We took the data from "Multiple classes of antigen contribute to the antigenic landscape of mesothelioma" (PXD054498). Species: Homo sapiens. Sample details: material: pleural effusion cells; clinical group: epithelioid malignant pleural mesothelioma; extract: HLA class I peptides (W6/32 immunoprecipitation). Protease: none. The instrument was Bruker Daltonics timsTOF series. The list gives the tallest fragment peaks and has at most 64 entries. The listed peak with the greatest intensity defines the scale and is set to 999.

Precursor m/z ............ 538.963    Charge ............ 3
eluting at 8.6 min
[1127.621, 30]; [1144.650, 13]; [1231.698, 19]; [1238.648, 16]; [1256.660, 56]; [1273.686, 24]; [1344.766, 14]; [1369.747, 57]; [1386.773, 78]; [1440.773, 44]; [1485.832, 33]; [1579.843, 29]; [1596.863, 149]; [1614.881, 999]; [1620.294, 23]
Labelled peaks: y9-NH3 at 1127.62, y9 at 1144.65, y10-NH3 at 1256.66, y10 at 1273.69, y11-NH3 at 1369.75, y11 at 1386.77, b12 at 1440.77, y12 at 1485.83, precursor at 1614.88
Peptide candidates:
* EVIEESRAERIKR - 90%
Chemical formula: C67H119N23O23
Calculated mass: 1613.8849 Da
Intensity explained: 84%
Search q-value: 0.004
Protein match: Caveolae-associated protein 1 (CAVIN1, Q6NZI2)
Position in protein: 211-223
Taxon: Homo sapiens
Residues the ladder does not order: E5-K12